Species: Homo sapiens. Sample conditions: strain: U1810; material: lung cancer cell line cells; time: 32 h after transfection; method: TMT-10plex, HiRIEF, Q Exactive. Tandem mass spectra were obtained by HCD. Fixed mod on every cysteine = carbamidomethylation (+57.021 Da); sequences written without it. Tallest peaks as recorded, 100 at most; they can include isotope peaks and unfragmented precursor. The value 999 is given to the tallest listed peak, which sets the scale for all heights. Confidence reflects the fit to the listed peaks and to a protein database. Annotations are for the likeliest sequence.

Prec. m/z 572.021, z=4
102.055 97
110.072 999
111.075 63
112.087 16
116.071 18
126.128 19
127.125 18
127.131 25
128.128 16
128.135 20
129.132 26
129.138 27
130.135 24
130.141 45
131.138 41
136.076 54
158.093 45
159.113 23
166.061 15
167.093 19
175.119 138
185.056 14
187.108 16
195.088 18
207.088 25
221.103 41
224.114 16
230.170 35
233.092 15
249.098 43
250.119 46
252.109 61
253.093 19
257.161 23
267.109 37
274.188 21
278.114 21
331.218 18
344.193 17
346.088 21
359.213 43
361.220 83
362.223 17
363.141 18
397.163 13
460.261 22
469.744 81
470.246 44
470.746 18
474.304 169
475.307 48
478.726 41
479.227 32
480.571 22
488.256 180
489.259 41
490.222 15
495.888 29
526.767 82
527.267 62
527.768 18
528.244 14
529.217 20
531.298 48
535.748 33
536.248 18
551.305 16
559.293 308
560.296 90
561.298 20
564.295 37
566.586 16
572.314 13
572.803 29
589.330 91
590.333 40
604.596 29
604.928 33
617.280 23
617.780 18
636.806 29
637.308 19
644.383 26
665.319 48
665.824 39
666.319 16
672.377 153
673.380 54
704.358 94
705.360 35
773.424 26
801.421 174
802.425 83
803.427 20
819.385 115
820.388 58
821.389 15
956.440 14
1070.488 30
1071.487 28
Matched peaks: 175.119: y1, 274.188: y2, 361.220: y3, 474.304: y4, 589.330: y5, 704.358: y6, 819.385: y7, 956.440: y8, 478.726: y8 2+, 1070.488: y10, 535.748: y10 2+, 617.280: y11 2+, 158.093: y1-NH3, 257.161: y2-NH3, 344.193: y3-NH3, 159.113: internal SV-CO, 167.093: internal GH-CO, 187.108: internal SV, 195.088: internal GH, 224.114: internal HN-CO, 249.098: internal EH-H2O, 250.119: internal NY-CO, 252.109: internal HN, 253.093: internal HD, 267.109: internal EH, 278.114: internal NY, 346.088: internal DDD, 102.055: Imm-E, 110.072: Imm-H, 112.087: Imm-R-NH3, 136.076: Imm-Y, 111.075: Imm-H isotope, 362.223: y3 isotope, 475.307: y4 isotope, 479.227: y8 2+ isotope, 536.248: y10 2+ isotope, 590.333: y5 isotope, 617.780: y11 2+ isotope, 705.360: y6 isotope, 820.388: y7 isotope, 821.389: y7 2nd isotope, 1071.487: y10 isotope
Peptide call: TKEEAIEHNYGGHDDDLSVR [90%]
Theoretical neutral mass: 2284.0356 Da
Matched intensity: 53%
Bond coverage: 10 of 19
From protein: Ubiquitin carboxyl-terminal hydrolase 7 (USP7, Q93009)
Taxon: Homo sapiens
Precursor neutral mass: 2284.055 Da
Residues whose order the peaks leave open: T1-N9